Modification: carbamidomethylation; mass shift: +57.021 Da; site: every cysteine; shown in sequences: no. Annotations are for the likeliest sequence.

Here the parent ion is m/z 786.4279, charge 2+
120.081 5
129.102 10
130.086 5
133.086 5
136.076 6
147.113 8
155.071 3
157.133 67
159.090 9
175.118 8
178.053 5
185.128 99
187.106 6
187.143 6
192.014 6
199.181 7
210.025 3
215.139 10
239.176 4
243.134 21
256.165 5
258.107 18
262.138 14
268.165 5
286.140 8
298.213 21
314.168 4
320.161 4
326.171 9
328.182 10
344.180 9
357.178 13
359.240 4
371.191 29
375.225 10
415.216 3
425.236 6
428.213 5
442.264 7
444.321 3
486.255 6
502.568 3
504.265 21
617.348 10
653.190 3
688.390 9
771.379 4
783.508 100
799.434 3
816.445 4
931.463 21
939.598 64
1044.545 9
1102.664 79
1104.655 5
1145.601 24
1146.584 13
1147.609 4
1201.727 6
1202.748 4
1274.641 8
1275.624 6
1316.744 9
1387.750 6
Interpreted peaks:
y1	147.113
y2	262.138
y3	375.225
y4	504.265
y5	617.348
y6	688.390
y7	816.445
y8	931.463
y9	1044.545
y10	1145.601
y11	1274.641
y12	1387.750
b2	185.128
b3	298.213
y1-H2O	129.102
y1-NH3	130.086
y4-H2O	486.255
a2	157.133
AIE internal	314.168
LET-H2O internal	326.171
LET internal	344.180
LDQ internal	357.178
LDQA internal	428.213
Top candidate: ALLETLDQAIELDK
Probability correct: 0.99
Molecular formula: C69H118N16O25
Monoisotopic mass: 1570.8454 Da
Precursor mass error: -2.6 ppm
Intensity explained: 43%
Bonds covered: 12 of 13
Precursor neutral mass: 1570.841 Da
Residues whose order the peaks leave open: A1-L2

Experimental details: Protease for the digest: trypsin. The data come from Orbitrap Fusion. Fragments with a clear isotope pattern were recalculated as singly charged ions.